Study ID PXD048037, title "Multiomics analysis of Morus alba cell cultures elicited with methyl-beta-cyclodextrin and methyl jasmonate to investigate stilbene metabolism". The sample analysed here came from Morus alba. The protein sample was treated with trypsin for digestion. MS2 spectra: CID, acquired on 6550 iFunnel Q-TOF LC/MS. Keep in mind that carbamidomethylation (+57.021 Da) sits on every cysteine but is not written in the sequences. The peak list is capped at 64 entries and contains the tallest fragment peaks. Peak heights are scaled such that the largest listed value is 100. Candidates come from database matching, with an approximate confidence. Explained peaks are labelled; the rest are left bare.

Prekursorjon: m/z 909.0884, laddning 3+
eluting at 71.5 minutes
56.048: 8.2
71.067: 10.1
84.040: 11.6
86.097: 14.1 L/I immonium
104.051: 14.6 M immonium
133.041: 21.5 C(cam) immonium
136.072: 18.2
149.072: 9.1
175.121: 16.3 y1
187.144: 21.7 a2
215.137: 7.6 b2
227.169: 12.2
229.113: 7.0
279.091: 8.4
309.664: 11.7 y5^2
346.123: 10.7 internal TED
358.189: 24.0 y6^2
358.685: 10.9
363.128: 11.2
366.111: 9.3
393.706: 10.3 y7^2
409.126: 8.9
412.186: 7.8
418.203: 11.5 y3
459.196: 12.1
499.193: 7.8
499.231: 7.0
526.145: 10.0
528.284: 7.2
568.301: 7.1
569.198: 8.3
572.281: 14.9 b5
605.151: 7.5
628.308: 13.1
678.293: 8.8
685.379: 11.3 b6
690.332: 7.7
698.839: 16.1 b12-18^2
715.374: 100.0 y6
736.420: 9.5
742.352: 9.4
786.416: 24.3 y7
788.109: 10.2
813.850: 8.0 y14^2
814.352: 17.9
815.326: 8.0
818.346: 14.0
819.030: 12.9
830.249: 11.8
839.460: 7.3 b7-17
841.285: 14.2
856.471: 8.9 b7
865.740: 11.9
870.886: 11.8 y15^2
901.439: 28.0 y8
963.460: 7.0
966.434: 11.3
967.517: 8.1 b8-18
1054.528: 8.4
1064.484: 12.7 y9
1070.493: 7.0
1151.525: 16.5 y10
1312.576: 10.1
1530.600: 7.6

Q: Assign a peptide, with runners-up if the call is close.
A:
  LTEDILK(+43.01)ENPSMCSYDAPSINER (confidence 0.90)

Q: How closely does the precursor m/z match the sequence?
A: The error is +2.3 ppm relative to the theoretical m/z of 909.0863.